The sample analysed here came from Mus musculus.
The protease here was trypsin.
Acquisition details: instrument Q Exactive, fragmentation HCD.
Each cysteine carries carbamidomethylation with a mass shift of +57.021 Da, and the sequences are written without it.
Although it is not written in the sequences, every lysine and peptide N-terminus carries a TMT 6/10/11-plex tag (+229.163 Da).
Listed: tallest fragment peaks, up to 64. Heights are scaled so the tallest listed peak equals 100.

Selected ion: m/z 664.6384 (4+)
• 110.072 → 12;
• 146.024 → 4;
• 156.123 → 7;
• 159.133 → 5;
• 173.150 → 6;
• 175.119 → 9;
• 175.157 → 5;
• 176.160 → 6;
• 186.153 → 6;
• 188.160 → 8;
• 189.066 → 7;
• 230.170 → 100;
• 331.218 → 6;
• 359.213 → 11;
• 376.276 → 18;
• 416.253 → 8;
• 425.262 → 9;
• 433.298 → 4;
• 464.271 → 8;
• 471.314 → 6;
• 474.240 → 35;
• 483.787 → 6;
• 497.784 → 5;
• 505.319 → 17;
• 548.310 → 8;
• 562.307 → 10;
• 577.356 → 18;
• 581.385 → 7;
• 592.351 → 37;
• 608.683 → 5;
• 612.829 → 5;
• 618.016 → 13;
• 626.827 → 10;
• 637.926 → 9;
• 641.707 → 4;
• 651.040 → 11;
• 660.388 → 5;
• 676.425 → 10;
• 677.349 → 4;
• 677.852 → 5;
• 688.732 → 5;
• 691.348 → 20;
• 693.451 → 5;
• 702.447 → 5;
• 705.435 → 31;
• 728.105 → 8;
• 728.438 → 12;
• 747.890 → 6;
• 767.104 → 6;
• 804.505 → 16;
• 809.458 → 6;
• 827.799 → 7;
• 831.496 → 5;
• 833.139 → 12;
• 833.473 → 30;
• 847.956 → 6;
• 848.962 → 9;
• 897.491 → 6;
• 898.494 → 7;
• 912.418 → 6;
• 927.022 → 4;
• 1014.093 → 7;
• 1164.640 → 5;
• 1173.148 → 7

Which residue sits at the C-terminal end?
That is lysine (K).

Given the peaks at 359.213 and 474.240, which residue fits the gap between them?
The residue matching the gap of 115.027 is aspartate (D), residue mass 115.027.

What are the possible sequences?
  EDKYEEEIKLLSDK (0.99)

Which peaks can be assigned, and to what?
[(230.170, "intact tag"), (331.218, "a1"), (359.213, "b1"), (376.276, "y1"), (416.253, "b3^2"), (474.240, "b2"), (497.784, "b4^2"), (562.307, "b5^2"), (581.385, "y6^2"), (618.016, "b9^3"), (626.827, "b6^2"), (637.926, "y7^2"), (691.348, "b7^2"), (702.447, "y8^2"), (728.105, "y12^3"), (728.438, "y12^3 13C"), (747.890, "b8^2"), (804.505, "y5"), (831.496, "b3")]

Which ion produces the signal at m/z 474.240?
The m/z 474.240 peak is b2, meaning the first 2 residues (ED), charge 1+.